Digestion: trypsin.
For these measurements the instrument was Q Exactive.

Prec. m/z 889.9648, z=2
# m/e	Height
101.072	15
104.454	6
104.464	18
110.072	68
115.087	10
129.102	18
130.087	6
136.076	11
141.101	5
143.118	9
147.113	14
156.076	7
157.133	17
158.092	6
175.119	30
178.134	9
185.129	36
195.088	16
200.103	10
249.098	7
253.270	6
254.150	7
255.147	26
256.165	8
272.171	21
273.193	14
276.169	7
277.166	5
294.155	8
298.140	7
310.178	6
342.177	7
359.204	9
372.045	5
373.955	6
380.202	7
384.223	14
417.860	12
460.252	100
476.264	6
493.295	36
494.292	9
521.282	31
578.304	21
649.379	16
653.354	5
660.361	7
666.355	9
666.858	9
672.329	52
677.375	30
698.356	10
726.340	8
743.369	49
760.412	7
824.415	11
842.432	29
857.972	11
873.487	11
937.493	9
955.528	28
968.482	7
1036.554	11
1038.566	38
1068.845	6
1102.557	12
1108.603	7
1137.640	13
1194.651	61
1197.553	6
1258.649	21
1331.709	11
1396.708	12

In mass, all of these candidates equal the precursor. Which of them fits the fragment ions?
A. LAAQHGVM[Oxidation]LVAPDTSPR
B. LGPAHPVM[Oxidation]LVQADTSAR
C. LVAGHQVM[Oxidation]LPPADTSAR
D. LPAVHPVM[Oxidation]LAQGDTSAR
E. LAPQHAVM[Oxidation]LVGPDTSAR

Option A, LAAQHGVM[Oxidation]LVAPDTSPR.

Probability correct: 0.99
Identified fragments:
101.072 Imm-Q
110.072 Imm-H
157.133 a2
158.092 y1-NH3
175.119 y1
185.129 b2
195.088 int HG
200.103 int AQ
255.147 y2-NH3
256.165 b3
272.171 y2
294.155 int HGV
342.177 y3-NH3
359.204 y3
384.223 b4
460.252 y4
521.282 b5
578.304 b6
649.379 a7
666.355 y13-CH4SO^2+
666.858 y13-CH4SO^2+ isotope
672.329 y6
677.375 b7
698.356 y13^2+
726.340 y7-NH3
743.369 y7
760.412 b8-CH4SO
824.415 b8
842.432 y8
857.972 p-CH4SO^2+
937.493 b9
955.528 y9
1036.554 b10
1102.557 y10
1194.651 y12-CH4SO
1258.649 y12
1331.709 y13-CH4SO